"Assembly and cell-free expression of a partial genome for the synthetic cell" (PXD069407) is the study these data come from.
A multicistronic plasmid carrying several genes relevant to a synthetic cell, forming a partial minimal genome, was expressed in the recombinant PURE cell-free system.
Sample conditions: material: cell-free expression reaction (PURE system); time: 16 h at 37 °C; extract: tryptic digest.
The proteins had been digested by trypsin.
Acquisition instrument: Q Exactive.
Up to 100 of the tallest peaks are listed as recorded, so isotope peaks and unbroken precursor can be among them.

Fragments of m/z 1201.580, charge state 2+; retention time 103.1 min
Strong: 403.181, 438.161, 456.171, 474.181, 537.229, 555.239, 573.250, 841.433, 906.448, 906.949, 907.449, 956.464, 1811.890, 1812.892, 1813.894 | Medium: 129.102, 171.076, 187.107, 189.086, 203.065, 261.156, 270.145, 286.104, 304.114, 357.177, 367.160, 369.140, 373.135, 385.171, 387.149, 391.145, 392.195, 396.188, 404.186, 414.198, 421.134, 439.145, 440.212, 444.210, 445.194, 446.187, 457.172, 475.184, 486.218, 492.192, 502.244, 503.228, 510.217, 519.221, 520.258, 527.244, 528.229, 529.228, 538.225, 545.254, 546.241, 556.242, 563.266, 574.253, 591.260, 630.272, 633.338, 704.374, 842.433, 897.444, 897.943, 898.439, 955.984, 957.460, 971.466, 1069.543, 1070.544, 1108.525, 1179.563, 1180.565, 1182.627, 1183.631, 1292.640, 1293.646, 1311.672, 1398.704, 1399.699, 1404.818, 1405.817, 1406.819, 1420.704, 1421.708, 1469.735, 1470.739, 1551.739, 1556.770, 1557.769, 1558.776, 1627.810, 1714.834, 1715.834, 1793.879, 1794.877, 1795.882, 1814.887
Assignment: STDSTVPSASASELIDHALQMNK, near certain, 99%
Modifications: none; Elemental formula: C99H164N28O39S; Calculated mass: 2401.1431 Da; Intensity explained: 68%; Cleavages seen: 20 of 22; Precursor neutral mass: 2401.145 Da; Residues whose order the peaks leave open: S1-T2, N22-K23
Peak annotations:
261.156 → y(2)
392.195 → y(3)
520.258 → y(4)
633.338 → y(5)
704.374 → y(6)
841.433 → y(7)
956.464 → y(8)
1069.543 → y(9)
1182.627 → y(10)
1311.672 → y(11)
1398.704 → y(12)
1469.735 → y(13)
1556.770 → y(14)
1627.810 → y(15)
1714.834 → y(16)
1811.890 → y(17)
906.448 → y(17)++
955.984 → y(18)++
189.086 → b(2)
304.114 → b(3)
391.145 → b(4)
492.192 → b(5)
591.260 → b(6)
129.102 → y(1)-H2O
502.244 → y(4)-H2O
503.228 → y(4)-NH3
1793.879 → y(17)-H2O
1794.877 → y(17)-NH3
897.444 → y(17)-H2O++
171.076 → b(2)-H2O
286.104 → b(3)-H2O
373.135 → b(4)-H2O
474.181 → b(5)-H2O
573.250 → b(6)-H2O
563.266 → a(6)
203.065 → int(DS)
403.181 → int(DSTV)
414.198 → int(PSASA)
404.186 → int(DSTV) M+1
475.184 → b(5)-H2O M+1
574.253 → b(6)-H2O M+1
842.433 → y(7) M+1
897.943 → y(17)-H2O++ M+1
898.439 → y(17)-H2O++ M+2
906.949 → y(17)++ M+1
907.449 → y(17)++ M+2
957.460 → y(8) M+1
1070.544 → y(9) M+1
1183.631 → y(10) M+1
1399.699 → y(12) M+1
1470.739 → y(13) M+1
1557.769 → y(14) M+1
1558.776 → y(14) M+2
1715.834 → y(16) M+1
1795.882 → y(17)-NH3 M+1
1812.892 → y(17) M+1
1813.894 → y(17) M+2
1814.887 → y(17) M+3